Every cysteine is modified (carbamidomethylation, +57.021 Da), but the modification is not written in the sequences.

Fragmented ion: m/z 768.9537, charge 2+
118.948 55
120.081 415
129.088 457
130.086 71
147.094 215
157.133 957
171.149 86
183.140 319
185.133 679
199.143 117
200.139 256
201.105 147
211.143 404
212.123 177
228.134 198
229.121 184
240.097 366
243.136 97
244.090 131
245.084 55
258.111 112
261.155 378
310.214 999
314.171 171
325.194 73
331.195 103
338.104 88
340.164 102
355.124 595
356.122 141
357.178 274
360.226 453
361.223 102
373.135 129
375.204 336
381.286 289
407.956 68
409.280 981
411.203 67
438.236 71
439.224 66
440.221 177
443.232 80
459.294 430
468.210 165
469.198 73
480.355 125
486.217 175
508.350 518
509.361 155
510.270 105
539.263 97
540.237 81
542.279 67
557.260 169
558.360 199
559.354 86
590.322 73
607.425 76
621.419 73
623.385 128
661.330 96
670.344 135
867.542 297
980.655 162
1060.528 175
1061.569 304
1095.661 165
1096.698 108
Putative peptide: ALEQDLVPIVVVNK
ID confidence: secure
PTMs: none
Elemental formula: C70H121N17O21
Monoisotopic mass: 1535.8923 Da
Cleavages seen: 8 of 13
Neutral mass: 1535.893 Da
Order taken from the database: A1-E3, V7-I9, N13-K14
Fragment matches: y1-NH3 (130.086), a2 (157.133), y2 (261.155), LVP internal (310.214), b3 (314.171), EQD-H2O internal (355.124), QDL internal (357.178), y3 (360.226), EQD internal (373.135), VPIV internal (409.280), y4 (459.294), LEQD internal (486.217), PIVVV internal (508.350), b5-NH3 (540.237), b5 (557.260), y5 (558.360), b6 (670.344), y9 (980.655), y10 (1095.661)

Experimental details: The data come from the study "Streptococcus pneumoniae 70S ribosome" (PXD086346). Sample origin: Streptococcus pneumoniae TIGR4. Conditions of this sample: strain: TIGR4; material: purified 70S ribosome; extract: in-gel trypsin digest, three gel slices. The protein sample was treated with trypsin for digestion. Spectra were acquired on Q Exactive HF.